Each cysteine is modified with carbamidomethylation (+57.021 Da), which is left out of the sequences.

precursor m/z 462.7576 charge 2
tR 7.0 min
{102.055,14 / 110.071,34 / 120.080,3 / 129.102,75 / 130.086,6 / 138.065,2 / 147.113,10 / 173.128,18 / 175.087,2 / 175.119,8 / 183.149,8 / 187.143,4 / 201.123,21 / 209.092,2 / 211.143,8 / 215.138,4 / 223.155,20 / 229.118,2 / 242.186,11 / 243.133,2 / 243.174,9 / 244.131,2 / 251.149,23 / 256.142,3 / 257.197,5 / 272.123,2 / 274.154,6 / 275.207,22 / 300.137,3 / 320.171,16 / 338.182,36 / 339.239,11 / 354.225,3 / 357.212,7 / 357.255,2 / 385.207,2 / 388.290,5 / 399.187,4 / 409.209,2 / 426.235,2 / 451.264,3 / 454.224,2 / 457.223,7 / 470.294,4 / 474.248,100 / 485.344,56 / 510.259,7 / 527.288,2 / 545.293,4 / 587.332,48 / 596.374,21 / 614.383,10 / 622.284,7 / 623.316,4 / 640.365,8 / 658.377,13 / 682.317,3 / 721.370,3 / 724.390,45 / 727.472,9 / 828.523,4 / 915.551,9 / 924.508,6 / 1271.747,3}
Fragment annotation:
- 110.071: immonium H
- 173.128: a2
- 175.119: y1
- 183.149: int(LP-CO)
- 201.123: b2
- 211.143: int(LP)
- 223.155: int(LH-CO)
- 251.149: int(LH)
- 300.137: int(PMA)
- 320.171: b3-H2O
- 338.182: b3
- 451.264: b4
- 457.223: y4-NH3
- 474.248: y4
- 587.332: y5
- 724.390: y6
- 924.508: p
Candidate: SLHLPMAR - 90%
Calculated mass: 923.5011 Da; Mass error: -0.5 ppm; Backbone bonds with an ion: 4 of 7; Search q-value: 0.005; Precursor neutral mass: 923.501 Da; Residues whose order the peaks leave open: S1-L2, P5-A7

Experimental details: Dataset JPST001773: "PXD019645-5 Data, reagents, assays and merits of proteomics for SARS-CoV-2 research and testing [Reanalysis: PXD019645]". Cell lysate digested and fractionated offline (about 48 fractions); fractions analysed by LC-MS/MS on an Orbitrap Fusion Lumos, processed with MaxQuant. Digest: trypsin. Instrument | Orbitrap Fusion Lumos.